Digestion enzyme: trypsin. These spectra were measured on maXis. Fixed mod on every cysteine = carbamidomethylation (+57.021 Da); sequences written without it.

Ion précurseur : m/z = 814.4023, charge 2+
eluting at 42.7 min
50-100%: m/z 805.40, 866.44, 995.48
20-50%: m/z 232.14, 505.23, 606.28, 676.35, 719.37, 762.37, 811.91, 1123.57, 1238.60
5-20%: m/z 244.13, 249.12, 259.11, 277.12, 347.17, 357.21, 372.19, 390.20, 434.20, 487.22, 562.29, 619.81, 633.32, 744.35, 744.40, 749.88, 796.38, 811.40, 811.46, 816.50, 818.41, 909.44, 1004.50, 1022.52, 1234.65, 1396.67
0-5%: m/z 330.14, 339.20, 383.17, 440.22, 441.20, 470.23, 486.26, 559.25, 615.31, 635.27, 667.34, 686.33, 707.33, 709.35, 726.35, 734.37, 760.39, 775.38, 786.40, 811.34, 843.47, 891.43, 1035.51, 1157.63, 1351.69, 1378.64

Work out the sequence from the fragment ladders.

Precursor m/z = 814.4023, charge = 2+, neutral mass = 1626.790 Da.

y series (read from the C-terminus; start 19.018, water plus a proton):
y2 232.14: +213.12 = a gap that could be G + R, or N + V
y3 347.17: +115.03 = D
y4 434.20: +87.03 = S
y6 606.28: +172.08 = a gap that could be A + T
y7 719.37: +113.09 = L/I
y8 866.44: +147.07 = F
y9 995.48: +129.04 = E
y11 1238.60: +243.12 = a gap that could be D + K, or G + W, or R + S
y12 1351.69: +113.09 = L/I
Remaining mass between the last y ion and MH+: 276.11 = a gap that could be E + F

b ions: N-terminus first, starting mass one proton (1.007):
b2 277.12: +276.11 = a gap that could be E + F
b3 390.20: +113.08 = L/I
b4 505.23: +115.03 = D
b5 633.32: +128.09 = K
b6 762.37: +129.05 = E
b7 909.44: +147.07 = F
b8 1022.52: +113.08 = L/I
b9 1123.57: +101.05 = T
b? 1396.67: +273.10 = a gap that could be C(+57.02) + L/I, or S + W
Remaining mass between the last b ion and MH+ - H2O: 213.12 = a gap that could be G + R, or N + V

From b 1123.57, y 434.20 and the neutral mass: 71.03 = A

Partial sequence: [276.11 Da]LDKEFLTASD[213.12 Da]. I and L are not distinguished.

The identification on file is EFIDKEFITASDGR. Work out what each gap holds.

The gap of 276.11 is EF, calculated 276.111.
The gap of 213.12 is GR, calculated 213.123.
Its calculated mass is 1626.789 Da, and the precursor gives 1626.790.

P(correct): 99%
What each peak is: 232.14 [y2], 244.13 [internal-DK], 249.12 [a2], 259.11 [b2-H2O], 277.12 [b2], 330.14 [y3-NH3], 347.17 [y3], 357.21 [internal-IDK], 372.19 [b3-H2O], 390.20 [b3], 434.20 [y4], 486.26 [internal-IDKE], 487.22 [b4-H2O], 505.23 [b4], 562.29 [b9++], 606.28 [y6], 615.31 [b5-H2O], 619.81 [y11++], 633.32 [b5], 667.34 [y12-H2O++], 676.35 [y12++], 719.37 [y7], 734.37 [a6], 744.35 [b6-H2O], 749.88 [y13++], 762.37 [b6], 805.40 [p-H2O++], 866.44 [y8], 891.43 [b7-H2O], 909.44 [b7], 995.48 [y9], 1004.50 [b8-H2O], 1022.52 [b8], 1123.57 [b9], 1238.60 [y11], 1351.69 [y12], 1396.67 [b12]